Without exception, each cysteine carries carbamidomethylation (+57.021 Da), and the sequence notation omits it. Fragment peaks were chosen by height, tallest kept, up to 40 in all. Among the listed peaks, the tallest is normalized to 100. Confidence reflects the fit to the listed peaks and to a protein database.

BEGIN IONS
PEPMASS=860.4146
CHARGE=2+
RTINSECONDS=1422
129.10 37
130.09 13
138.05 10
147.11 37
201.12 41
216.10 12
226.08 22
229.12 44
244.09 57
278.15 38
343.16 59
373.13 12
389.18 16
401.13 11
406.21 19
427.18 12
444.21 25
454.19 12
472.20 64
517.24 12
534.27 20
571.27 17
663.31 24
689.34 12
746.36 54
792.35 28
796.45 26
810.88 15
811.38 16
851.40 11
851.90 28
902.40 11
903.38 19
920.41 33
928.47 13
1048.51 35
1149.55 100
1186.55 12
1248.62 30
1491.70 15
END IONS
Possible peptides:
* VENEVTKQEEQQMK - 99%
Mods: none
Chemical formula: C70H118N20O28S
Calculated monoisotopic mass: 1718.8145 Da
Matched intensity: 94%
Protein's organism: Sparus aurata
Observed mass: 1718.815 Da
Interpreted peaks:
mz,ion
129.10,y1-H2O
130.09,y1-NH3
147.11,y1
201.12,a2
216.10,internal EN-CO
226.08,internal EN-H2O
229.12,b2
244.09,internal EN
278.15,y2
343.16,b3
373.13,internal ENE
389.18,y3-NH3
406.21,y3
444.21,a4
454.19,b4-H2O
472.20,b4
517.24,y4-NH3
534.27,y4
571.27,b5
663.31,y5
689.34,y11²⁺
746.36,y12²⁺
792.35,y6
810.88,y13²⁺
811.38,y13²⁺ iso1
851.40,precursor-H2O²⁺
851.90,precursor-NH3²⁺
902.40,y7-H2O
903.38,y7-NH3
920.41,y7
928.47,b8
1048.51,y8
1149.55,y9
1186.55,b10
1248.62,y10
1491.70,y12

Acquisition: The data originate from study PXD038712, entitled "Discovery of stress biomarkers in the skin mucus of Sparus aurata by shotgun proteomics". This sample is of Sparus aurata origin. Conditions of this sample: material: skin mucus; treatment: hypoxia. Digest: trypsin. Run on Q Exactive.